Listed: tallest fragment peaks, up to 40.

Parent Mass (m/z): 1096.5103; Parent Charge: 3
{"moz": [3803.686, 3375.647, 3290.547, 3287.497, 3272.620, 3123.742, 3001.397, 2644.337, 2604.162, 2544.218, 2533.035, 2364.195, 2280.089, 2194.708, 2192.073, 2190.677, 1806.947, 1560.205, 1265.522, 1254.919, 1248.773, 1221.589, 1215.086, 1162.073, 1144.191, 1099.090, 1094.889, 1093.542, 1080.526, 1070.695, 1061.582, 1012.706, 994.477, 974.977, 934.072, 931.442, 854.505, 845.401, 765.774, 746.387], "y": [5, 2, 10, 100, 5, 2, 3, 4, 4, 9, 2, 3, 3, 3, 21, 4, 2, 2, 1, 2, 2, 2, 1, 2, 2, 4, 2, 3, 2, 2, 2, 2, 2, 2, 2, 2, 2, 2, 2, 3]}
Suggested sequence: VADEDDVDNEEAALLHEEATM[Oxidation]TIEELLTR - 0.55
Ions assigned: y19^2+ at 1093.542 | y21^2+ at 1215.086 | y22 at 2544.218 | precursor at 3287.497

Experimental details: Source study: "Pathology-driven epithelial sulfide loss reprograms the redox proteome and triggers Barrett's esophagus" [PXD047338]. Taxonomy: Homo sapiens. Enzymatic digestion was performed using trypsin. MS used: timsTOF Pro 2.